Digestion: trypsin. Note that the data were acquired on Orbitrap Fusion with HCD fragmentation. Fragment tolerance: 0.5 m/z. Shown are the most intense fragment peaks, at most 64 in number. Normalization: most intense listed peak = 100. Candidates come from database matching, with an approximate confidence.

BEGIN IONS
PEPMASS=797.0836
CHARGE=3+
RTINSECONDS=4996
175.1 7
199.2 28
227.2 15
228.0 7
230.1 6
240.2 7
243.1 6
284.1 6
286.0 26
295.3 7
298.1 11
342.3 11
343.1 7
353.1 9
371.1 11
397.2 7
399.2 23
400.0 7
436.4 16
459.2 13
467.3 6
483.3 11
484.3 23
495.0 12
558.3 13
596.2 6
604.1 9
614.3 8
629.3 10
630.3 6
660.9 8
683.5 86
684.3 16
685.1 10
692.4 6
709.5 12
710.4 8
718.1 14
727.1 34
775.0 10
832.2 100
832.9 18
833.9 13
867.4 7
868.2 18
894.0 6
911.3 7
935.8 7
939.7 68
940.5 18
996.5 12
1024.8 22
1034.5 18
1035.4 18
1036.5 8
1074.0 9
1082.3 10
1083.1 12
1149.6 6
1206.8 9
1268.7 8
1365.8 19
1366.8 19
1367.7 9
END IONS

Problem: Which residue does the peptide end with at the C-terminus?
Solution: Arginine, written R.

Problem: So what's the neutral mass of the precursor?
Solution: Multiplying (m/z − 1.00728) by 3 gives a neutral mass of 2388.229 Da.

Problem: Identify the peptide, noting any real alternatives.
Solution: ILDGIGSAPLSPPHPDFIQAMGR
ID confidence: confident, 99%

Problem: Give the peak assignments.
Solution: [(175.1, "y1"), (1034.5, "y9"), (1268.7, "y11"), (1365.8, "y12"), (683.5, "y12(2+)"), (832.2, "y15(2+)"), (867.4, "y16(2+)"), (911.3, "y17(2+)"), (939.7, "y18(2+)"), (1082.3, "y21(2+)"), (227.2, "b2"), (342.3, "b3"), (399.2, "b4"), (709.5, "b8-H2O"), (199.2, "a2"), (718.1, "b15-H2O(2+) or y13-H2O(2+)"), (727.1, "y13(2+) or b15(2+)"), (1024.8, "y20(2+) or b11"), (400.0, "b4 iso1"), (1366.8, "y12 iso1")]

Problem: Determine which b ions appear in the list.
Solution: b2, b3 and b4.

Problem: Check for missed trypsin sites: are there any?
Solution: No missed cleavages.

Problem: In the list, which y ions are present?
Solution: y1, y9, y11, y12, y15, y16, y17, y18 and y21.

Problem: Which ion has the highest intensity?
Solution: The annotation at m/z 832.2 is y15(2+), which stands for the last 15 residues (PLSPPHPDFIQAMGR), charge 2+.